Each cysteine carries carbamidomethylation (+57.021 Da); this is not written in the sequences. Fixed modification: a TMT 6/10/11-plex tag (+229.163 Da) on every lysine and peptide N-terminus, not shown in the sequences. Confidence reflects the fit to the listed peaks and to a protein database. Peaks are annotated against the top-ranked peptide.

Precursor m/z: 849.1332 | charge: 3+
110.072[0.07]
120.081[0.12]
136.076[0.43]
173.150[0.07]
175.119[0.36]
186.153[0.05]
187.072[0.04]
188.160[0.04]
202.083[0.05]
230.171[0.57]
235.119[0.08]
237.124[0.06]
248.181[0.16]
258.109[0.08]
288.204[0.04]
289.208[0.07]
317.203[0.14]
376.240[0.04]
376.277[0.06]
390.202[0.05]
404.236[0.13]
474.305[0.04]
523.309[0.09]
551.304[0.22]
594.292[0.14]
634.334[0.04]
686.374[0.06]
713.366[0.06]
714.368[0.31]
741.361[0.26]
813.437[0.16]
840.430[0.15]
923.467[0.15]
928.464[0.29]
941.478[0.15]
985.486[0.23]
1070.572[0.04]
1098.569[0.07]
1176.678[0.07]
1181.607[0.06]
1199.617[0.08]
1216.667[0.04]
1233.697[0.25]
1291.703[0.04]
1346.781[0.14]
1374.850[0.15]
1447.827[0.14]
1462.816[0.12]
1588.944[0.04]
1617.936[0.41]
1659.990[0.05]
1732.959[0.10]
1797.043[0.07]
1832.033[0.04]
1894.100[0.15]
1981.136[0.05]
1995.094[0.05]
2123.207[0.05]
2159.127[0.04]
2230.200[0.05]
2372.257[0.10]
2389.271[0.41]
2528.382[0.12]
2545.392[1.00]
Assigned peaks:
y_1	175.119
y_2	288.204
y_4	474.305
y_5	634.334
y_8	1176.678
y_9	1233.697
y_10	1346.781
y_11	1447.827
y_13	1617.936
y_14	1732.959
y_15	1832.033
y_16	1995.094
b_1	317.203
b_2	404.236
b_3	551.304
b_4	714.368
b_5	813.437
b_6	928.464
b_7	985.486
b_8	1098.569
b_9	1199.617
b_16	2159.127
y_9-17	1216.667
b_9-18	1181.607
a_1	289.208
a_2	376.240
a_3	523.309
a_4	686.374
a_8	1070.572
prec	2545.392
imm F	120.081
imm Y	136.076
tag ion	230.171
Match: SSFYVN[Deamidated]GLTLGGQKCSVIR 0.99
Mods: deamidation on N6
Precursor error: +0.1 ppm
Explained intensity: 65%
Backbone bonds with an ion: 16 of 18
Taxon: Homo sapiens
Neutral mass: 2544.378 Da
Residues the ladder does not order: G12-K14

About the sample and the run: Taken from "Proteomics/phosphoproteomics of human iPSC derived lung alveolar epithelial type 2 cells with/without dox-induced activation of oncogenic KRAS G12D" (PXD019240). The analysed material came from Homo sapiens. Sample details: strain: iPSC line with NKX2-1 GFP and SFTPC tdTomato reporters; material: iPSC-derived alveolar epithelial type 2 cells; genotype: doxycycline-inducible KRAS G12D in AAVS1; extract: whole proteome; tmt mix: doxycycline vs vehicle. Protein cleavage by trypsin. For these measurements the instrument was Q Exactive HF-X. Where isotope peaks gave a fragment's charge, it was converted to its singly charged m/z.